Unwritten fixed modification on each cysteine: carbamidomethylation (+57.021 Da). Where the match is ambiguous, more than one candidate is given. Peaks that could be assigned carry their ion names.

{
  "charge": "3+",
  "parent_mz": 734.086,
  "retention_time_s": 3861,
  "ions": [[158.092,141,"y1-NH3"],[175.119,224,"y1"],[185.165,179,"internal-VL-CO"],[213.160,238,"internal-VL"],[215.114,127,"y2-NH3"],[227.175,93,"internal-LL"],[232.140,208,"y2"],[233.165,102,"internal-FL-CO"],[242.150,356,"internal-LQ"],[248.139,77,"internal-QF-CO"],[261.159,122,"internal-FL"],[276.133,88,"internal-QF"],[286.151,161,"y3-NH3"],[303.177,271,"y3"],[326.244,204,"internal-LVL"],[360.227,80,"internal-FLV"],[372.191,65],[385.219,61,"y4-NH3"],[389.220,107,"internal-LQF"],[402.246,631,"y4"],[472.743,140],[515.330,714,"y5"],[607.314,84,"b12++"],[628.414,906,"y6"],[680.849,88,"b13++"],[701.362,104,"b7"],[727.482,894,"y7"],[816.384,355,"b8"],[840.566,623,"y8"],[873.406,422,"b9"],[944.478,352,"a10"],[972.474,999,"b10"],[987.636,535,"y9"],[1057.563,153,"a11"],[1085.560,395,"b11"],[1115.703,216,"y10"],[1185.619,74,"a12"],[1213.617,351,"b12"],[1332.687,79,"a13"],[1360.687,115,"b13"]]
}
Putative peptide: SAGSRIEDGVLQFLVLLVAGR (99%)
Mods: none | Chemical formula: C98H166N28O29 | Intensity explained: 98% | Protein's organism: Homo sapiens | Stretches of unproven order: S1-E7

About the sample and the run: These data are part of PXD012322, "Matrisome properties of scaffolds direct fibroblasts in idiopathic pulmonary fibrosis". Derived from Homo sapiens. Sample details: clinical group: healthy. The digestion used trypsin. These are HCD spectra acquired on Q Exactive.